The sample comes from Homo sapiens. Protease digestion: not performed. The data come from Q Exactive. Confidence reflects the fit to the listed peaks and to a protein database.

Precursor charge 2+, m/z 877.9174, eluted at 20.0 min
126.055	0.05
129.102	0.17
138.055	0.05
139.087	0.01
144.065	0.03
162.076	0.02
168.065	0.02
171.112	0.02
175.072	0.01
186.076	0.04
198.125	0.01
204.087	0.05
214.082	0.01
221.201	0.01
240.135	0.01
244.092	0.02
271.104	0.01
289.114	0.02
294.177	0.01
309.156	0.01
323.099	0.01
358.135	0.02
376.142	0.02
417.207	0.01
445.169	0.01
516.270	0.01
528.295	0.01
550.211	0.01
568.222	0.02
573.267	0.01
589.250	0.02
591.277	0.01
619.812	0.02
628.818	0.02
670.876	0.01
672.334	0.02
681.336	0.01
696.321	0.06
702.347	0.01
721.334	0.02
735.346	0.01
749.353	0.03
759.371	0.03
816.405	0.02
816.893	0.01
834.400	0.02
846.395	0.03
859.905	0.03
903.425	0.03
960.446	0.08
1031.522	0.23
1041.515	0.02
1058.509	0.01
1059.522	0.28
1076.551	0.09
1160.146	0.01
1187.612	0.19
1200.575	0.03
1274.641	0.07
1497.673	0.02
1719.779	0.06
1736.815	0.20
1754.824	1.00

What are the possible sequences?
1) GSIGGRGSSSGGVKSSGGSSS (prob. 99%)

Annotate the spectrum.
175.07 y2-H2O+ | 240.14 b3-H2O+ | 289.11 internal SSGG | 376.14 y5-H2O+ | 528.30 b6+ | 550.21 y7-H2O+ | 568.22 y7+ | 628.82 b15-H2O++ | 672.33 b8+ | 681.34 b16++ | 696.32 y8+ | 749.35 y18++ | 759.37 b9+ | 816.41 b20-H2O++ | 816.89 b20-NH3++ | 834.40 y10-H2O+ | 846.40 b10+ | 903.43 b11+ | 960.45 b12+ | 1031.52 a13+ | 1041.52 b13-H2O+ | 1059.52 b13+ | 1187.61 b14+ | 1274.64 b15+ | 1497.67 y18+ | 1754.82 p+